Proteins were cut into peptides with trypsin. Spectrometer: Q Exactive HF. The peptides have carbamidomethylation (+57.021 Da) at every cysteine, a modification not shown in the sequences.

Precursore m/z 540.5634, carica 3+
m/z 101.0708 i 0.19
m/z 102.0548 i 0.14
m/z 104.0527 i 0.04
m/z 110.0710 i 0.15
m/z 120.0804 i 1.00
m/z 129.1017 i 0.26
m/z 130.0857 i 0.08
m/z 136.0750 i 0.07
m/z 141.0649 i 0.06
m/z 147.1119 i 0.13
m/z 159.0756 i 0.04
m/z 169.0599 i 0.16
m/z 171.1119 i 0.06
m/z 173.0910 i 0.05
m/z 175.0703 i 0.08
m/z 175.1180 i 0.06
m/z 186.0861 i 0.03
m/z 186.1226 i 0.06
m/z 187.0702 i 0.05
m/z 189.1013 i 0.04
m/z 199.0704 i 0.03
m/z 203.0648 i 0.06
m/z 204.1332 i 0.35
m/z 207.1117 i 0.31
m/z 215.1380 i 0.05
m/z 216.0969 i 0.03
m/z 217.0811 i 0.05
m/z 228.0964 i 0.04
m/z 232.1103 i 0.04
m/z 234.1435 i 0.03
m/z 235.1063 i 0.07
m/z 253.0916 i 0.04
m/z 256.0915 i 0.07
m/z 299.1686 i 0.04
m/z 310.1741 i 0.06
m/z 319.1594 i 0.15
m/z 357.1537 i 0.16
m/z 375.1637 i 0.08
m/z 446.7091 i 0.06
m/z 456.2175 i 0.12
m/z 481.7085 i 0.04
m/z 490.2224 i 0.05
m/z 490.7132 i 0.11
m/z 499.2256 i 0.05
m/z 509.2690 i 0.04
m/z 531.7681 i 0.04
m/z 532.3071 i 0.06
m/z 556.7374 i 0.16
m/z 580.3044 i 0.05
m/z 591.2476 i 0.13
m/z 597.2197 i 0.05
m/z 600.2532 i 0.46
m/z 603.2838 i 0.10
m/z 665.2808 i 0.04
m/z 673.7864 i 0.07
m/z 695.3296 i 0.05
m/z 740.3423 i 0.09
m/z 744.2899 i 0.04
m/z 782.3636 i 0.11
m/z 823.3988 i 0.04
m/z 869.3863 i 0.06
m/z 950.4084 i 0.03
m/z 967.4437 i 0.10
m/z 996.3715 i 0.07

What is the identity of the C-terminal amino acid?
Lysine (K)

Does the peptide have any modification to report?
No.

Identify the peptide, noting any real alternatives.
EGSFSDQEHFHDGK
Certainty: confident, 99%

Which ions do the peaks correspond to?
101.0708: Q immonium, 102.0548: a1, 110.0710: H immonium, 120.0804: F immonium, 129.1017: y1-H2O, 130.0857: y1-NH3, 147.1119: y1, 159.0756: a2, 169.0599: b2-H2O, 175.0703: int(SD-CO), 186.1226: y2-H2O, 187.0702: b2, 203.0648: int(SD), 204.1332: y2, 207.1117: int(SF-CO), 235.1063: int(SF), 253.0916: int(HD), 256.0915: b3-H2O, 319.1594: y3, 456.2175: y4, 490.2224: y8-H2O++, 490.7132: y8-NH3++, 499.2256: y8++, 556.7374: y9++, 591.2476: y10-H2O++, 600.2532: y10++, 603.2838: y5, 665.2808: y11-NH3++, 673.7864: y11++, 740.3423: y6, 869.3863: y7

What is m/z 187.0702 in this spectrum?
The ion b2 accounts for m/z 187.0702: the first 2 residues (EG), charge 1+.

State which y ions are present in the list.
y1, y2, y3, y4, y5, y6, y7, y8, y9, y10 and y11.